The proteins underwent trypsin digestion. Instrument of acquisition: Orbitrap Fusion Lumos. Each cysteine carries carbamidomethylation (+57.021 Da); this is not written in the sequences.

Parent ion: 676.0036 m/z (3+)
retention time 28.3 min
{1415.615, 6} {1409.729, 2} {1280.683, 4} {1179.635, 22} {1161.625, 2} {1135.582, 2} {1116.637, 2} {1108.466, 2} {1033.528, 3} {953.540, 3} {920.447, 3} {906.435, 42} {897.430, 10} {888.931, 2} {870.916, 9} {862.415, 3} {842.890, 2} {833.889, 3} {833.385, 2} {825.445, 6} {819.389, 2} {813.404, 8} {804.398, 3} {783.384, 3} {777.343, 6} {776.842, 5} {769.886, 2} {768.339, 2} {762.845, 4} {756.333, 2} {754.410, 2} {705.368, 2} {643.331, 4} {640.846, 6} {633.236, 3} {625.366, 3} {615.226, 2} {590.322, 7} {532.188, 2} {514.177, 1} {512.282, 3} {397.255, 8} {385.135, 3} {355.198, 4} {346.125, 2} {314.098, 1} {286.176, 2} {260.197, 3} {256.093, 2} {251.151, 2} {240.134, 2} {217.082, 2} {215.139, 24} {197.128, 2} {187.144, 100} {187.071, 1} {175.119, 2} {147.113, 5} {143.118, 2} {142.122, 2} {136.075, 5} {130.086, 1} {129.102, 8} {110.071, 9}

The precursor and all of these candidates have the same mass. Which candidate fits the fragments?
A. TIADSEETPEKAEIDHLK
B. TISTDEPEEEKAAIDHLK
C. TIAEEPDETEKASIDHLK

Candidate A, TIADSEETPEKAEIDHLK. Matched b and y fragment ions: 20 for A, 7 for B and 10 for C.

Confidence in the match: confident, 99%
Peak labels: y1 (147.113); y2 (260.197); y3 (397.255); y4 (512.282); y5 (625.366); y6 (754.410); y7 (825.445); y8 (953.540); y10 (1179.635); y10++ (590.322); y11 (1280.683); y11++ (640.846); y12 (1409.729); y12++ (705.368); y13++ (769.886); y14++ (813.404); y15++ (870.916); y16++ (906.435); b2 (215.139); b3 (286.176); y1-H2O (129.102); y1-NH3 (130.086); y10-H2O (1161.625); y14-H2O++ (804.398); y16-H2O++ (897.430); b2-H2O (197.128); a2 (187.144); AD internal (187.071); SE internal (217.082); HL internal (251.151); SEE internal (346.125); PEK internal (355.198); H immonium (110.071)